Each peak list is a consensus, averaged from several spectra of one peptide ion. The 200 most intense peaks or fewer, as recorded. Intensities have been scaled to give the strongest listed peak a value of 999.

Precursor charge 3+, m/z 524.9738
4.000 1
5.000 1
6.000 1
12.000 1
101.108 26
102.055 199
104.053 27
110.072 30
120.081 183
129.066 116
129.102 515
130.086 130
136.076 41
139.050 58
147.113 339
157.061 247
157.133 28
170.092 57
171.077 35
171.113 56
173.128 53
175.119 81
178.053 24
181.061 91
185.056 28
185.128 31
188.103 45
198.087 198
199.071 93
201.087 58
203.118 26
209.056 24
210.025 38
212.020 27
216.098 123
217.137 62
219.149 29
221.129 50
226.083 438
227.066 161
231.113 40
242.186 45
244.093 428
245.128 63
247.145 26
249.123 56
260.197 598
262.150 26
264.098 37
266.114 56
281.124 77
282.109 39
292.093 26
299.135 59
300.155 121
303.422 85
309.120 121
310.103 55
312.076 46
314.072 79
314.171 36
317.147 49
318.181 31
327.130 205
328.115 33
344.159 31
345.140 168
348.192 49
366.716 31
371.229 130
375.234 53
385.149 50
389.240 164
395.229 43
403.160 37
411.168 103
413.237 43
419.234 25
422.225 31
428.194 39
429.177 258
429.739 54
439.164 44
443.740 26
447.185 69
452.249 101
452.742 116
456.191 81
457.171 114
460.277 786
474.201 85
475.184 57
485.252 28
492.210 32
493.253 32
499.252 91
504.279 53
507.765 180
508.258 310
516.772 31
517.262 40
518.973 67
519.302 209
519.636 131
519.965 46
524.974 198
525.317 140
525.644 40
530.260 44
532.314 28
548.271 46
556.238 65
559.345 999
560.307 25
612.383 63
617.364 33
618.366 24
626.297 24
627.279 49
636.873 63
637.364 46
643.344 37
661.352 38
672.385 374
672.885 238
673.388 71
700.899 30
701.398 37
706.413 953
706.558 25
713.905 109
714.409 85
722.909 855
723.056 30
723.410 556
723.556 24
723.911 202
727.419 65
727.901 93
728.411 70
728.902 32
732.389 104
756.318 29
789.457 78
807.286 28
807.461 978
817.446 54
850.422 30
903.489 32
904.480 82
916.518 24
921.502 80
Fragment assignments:
175.119,y1 +R
375.234,y3 +VT
504.279,y4 +E
617.364,y5 +L
916.518,y8 +DAL
636.873,y11 2+ +SLR
672.385,y12 2+ +A
722.909,y13 2+ +T
713.905,y13-H2O 2+
413.237,b8-H2O 2+
101.108,a1
518.973,parent-H2O 3+
519.302,parent-NH3 3+
524.974,parent 3+
102.055,E immonium
519.636,parent-NH3 3+ iso1
519.965,parent-NH3 3+ iso2
525.317,parent 3+ iso1
525.644,parent 3+ iso2
618.366,y5 iso1
637.364,y11 2+ iso1
672.885,y12 2+ iso1
673.388,y12 2+ iso2
714.409,y13-H2O 2+ iso1
723.410,y13 2+ iso1
723.911,y13 2+ iso2
Leading candidate: KTASLRDALLEVTR, probable
Order not shown by the fragments: S4-R6, D7-L9, V12-T13

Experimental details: Organism of origin: Escherichia coli. Which fragmentation method? HCD.